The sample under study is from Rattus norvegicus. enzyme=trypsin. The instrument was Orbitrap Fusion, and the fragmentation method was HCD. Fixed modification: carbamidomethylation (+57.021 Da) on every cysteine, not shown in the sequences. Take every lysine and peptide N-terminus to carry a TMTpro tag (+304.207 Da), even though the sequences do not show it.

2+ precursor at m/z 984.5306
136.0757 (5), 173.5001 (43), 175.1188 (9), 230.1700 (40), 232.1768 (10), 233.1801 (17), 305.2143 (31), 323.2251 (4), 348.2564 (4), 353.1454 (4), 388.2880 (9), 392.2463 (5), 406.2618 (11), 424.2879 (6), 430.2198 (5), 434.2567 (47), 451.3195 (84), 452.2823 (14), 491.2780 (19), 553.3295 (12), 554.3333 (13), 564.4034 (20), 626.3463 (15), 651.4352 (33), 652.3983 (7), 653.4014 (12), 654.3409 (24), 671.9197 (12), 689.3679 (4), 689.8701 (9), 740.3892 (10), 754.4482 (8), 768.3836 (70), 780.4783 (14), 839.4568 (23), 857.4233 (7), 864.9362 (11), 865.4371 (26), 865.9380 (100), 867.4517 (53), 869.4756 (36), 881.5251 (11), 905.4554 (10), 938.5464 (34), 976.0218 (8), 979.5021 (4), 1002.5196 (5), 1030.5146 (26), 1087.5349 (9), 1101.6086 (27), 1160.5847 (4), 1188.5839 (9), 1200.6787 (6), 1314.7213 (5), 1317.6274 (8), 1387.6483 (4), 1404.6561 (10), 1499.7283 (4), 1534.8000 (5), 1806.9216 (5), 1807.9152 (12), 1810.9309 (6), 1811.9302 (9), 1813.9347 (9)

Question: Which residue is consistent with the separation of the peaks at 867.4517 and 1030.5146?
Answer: The gap comes to 163.0629. The residue that fits is tyrosine (Y), residue mass 163.0633.

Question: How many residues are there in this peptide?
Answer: Number of residues: 12.

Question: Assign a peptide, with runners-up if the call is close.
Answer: EGYNVYGTESIK (99%)

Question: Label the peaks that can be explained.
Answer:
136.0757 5 Imm-Y
173.5001 43 ?
175.1188 9 ?
230.1700 40 ?
232.1768 10 ?
233.1801 17 ?
305.2143 31 intact tag
323.2251 4 ?
348.2564 4 ?
353.1454 4 ?
388.2880 9 ?
392.2463 5 ?
406.2618 11 a1
424.2879 6 ?
430.2198 5 ?
434.2567 47 b1
451.3195 84 y1
452.2823 14 ?
491.2780 19 b2
553.3295 12 ?
554.3333 13 ?
564.4034 20 y2
626.3463 15 a3
651.4352 33 y3
652.3983 7 ?
653.4014 12 ?
654.3409 24 b3
671.9197 12 ?
689.3679 4 ?
689.8701 9 ?
740.3892 10 a4
754.4482 8 ?
768.3836 70 b4
780.4783 14 y4
839.4568 23 a5
857.4233 7 ?
864.9362 11 ?
865.4371 26 ?
865.9380 100 ?
867.4517 53 b5
869.4756 36 ?
881.5251 11 y5
905.4554 10 ?
938.5464 34 y6
976.0218 8 parent-NH3^2
979.5021 4 ?
1002.5196 5 a6
1030.5146 26 b6
1087.5349 9 b7
1101.6086 27 y7
1160.5847 4 a8
1188.5839 9 b8
1200.6787 6 y8
1314.7213 5 y9
1317.6274 8 b9
1387.6483 4 ?
1404.6561 10 b10
1499.7283 4 b11-H2O
1534.8000 5 y11
1806.9216 5 ?
1807.9152 12 ?
1810.9309 6 ?
1811.9302 9 ?
1813.9347 9 ?

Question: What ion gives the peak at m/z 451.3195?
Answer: The m/z 451.3195 peak is y1, meaning the last residue (K), charge 1+.

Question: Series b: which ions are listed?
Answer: b1, b2, b3, b4, b5, b6, b7, b8, b9 and b10.